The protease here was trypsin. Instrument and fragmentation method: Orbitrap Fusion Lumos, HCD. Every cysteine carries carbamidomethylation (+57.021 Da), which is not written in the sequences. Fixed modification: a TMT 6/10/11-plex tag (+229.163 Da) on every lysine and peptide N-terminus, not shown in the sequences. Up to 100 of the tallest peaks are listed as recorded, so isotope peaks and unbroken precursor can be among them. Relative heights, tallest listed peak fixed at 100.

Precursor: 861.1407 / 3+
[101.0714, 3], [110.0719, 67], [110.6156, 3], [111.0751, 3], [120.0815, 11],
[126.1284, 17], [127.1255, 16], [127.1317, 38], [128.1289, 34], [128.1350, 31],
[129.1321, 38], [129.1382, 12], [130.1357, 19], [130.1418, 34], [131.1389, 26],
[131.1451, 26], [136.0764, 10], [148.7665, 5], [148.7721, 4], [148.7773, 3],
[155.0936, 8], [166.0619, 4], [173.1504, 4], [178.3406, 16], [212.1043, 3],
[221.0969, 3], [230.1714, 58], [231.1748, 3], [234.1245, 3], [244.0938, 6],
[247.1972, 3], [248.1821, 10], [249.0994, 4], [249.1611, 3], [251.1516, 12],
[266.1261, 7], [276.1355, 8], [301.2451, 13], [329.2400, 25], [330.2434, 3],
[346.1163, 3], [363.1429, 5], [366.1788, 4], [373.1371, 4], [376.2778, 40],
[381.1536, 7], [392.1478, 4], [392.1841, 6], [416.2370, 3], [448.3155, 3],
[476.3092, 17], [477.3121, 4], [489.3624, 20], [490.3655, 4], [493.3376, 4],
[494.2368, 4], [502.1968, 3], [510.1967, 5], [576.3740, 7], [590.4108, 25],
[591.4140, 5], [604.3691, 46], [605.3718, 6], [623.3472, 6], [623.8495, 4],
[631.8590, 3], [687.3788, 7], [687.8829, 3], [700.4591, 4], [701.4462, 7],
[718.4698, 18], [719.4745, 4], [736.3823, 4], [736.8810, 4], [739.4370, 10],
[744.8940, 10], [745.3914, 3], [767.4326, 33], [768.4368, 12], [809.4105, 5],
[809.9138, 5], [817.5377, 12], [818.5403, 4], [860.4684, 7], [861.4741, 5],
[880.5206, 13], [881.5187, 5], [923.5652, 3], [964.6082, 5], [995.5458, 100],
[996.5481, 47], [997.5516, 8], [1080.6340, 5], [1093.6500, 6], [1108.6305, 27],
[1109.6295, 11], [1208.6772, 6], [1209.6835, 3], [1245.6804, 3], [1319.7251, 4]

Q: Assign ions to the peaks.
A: 376.28 [y1]; 489.36 [y2]; 590.41 [y3]; 718.47 [y4]; 817.54 [y5]; 964.61 [y6]; 1093.65 [y7]; 1208.68 [y8]; 329.24 [b1]; 476.31 [b2]; 604.37 [b3]; 767.43 [b4]; 880.52 [b5]; 995.55 [b6]; 1108.63 [b7]; 1245.68 [b8]; 623.35 [b8^2]; 687.38 [b9^2]; 744.89 [b10^2]; 809.41 [b11^2]; 700.46 [y4-18]; 701.45 [y4-17]; 736.38 [b10-17^2]; 301.25 [a1]; 448.32 [a2]; 576.37 [a3]; 739.44 [a4]; 1080.63 [a7]; 244.09 [int(QD)]; 251.15 [int(LH)]; 266.13 [int(HQ)]; 276.14 [int(FQ)]; 366.18 [int(DLH)]; 373.14 [int(QDE)]; 381.15 [int(HQD)]; 392.15 [int(DEF)]; 392.18 [int(YID)]; 494.24 [int(DLHQ)]; 510.20 [int(HQDE)]; 101.07 [imm Q]; 110.07 [imm H]; 120.08 [imm F]; 136.08 [imm Y]; 230.17 [cleaved tag]; 126.13 [reporter]; 127.13 [reporter]; 127.13 [reporter]; 128.13 [reporter]; 128.14 [reporter]; 129.13 [reporter]; 129.14 [reporter]; 130.14 [reporter]; 130.14 [reporter]; 131.14 [reporter]; 131.15 [reporter]; 111.08 [imm H isotope]; 231.17 [cleaved tag isotope]; 330.24 [b1 isotope]; 477.31 [b2 isotope]; 490.37 [y2 isotope]; 591.41 [y3 isotope]; 605.37 [b3 isotope]; 623.85 [b8^2 isotope]; 687.88 [b9^2 isotope]; 719.47 [y4 isotope]; 736.88 [b10-17^2 isotope]; 745.39 [b10^2 isotope]; 768.44 [b4 isotope]; 809.91 [b11^2 isotope]; 818.54 [y5 isotope]; 881.52 [b5 isotope]; 996.55 [b6 isotope]; 997.55 [b6 2nd isotope]; 1109.63 [b7 isotope]; 1209.68 [y8 isotope]

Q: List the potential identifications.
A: VFQYIDLHQDEFVQTLK, firm

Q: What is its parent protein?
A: Beta-Ala-His dipeptidase (CNDP1, Q96KN2, Homo sapiens), residues 38 to 54.

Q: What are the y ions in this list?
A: y1, y2, y3, y4, y5, y6, y7 and y8.

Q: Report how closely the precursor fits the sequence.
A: Calc. m/z 861.1404, error +0.3 ppm.